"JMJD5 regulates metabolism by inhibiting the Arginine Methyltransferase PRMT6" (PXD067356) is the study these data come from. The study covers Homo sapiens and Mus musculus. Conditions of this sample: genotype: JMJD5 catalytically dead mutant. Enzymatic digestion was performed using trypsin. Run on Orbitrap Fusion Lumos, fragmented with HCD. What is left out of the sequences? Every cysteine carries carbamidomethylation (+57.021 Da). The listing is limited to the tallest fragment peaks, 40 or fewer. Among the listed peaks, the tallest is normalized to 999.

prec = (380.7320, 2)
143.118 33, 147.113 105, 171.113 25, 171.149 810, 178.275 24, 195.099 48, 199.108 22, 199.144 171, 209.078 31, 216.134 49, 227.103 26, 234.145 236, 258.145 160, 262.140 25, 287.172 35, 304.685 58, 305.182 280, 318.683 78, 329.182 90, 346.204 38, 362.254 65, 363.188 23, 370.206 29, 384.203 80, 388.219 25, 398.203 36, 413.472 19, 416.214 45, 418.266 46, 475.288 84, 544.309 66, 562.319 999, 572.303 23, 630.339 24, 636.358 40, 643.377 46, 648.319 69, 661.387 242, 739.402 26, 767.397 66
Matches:
- VVSGIASK, 99%
PTMs: none
Chemical formula: C33H61N9O11
Calculated monoisotopic mass: 759.4491 Da
Precursor mass error: +0.5 ppm
Matched intensity: 79%
Species: Homo sapiens
Order not fixed by the main ion series: none
Identified fragments: 143.118 [GI-CO internal]; 147.113 [y1]; 171.113 [GI internal]; 171.149 [a2]; 199.144 [b2]; 216.134 [y2-H2O]; 234.145 [y2]; 258.145 [SGI internal]; 287.172 [y3-H2O]; 305.182 [y3]; 329.182 [SGIA internal]; 418.266 [y4]; 475.288 [y5]; 544.309 [y6-H2O]; 562.319 [y6]; 643.377 [y7-H2O]; 661.387 [y7]